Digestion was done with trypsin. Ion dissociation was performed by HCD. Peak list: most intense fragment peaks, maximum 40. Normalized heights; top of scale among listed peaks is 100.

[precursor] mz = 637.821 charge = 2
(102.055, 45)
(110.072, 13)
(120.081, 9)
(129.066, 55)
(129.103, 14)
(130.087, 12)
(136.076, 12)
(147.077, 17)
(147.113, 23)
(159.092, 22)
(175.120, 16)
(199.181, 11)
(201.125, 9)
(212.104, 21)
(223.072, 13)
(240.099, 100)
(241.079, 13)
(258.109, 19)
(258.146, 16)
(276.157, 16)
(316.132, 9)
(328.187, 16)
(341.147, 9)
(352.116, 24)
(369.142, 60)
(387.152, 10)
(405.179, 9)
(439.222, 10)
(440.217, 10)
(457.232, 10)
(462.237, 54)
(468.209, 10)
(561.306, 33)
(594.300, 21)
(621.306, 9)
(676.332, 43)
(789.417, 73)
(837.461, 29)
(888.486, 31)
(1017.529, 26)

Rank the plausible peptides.
EQEVLDVWEK, very strong

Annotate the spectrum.
102.055: a1
129.103: y1-H2O
130.087: y1-NH3
147.113: y1
159.092: imm W
240.099: b2-H2O
258.109: b2
258.146: y2-H2O
276.157: y2
316.132: internal WE
328.187: internal VLD
369.142: b3-H2O
387.152: b3
457.232: internal EVLD
462.237: y3
468.209: b4-H2O
561.306: y4
676.332: y5
789.417: y6
888.486: y7
1017.529: y8

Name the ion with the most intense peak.
The m/z 240.099 peak is b2-H2O, meaning the first 2 residues (EQ), charge 1+ after loss of water.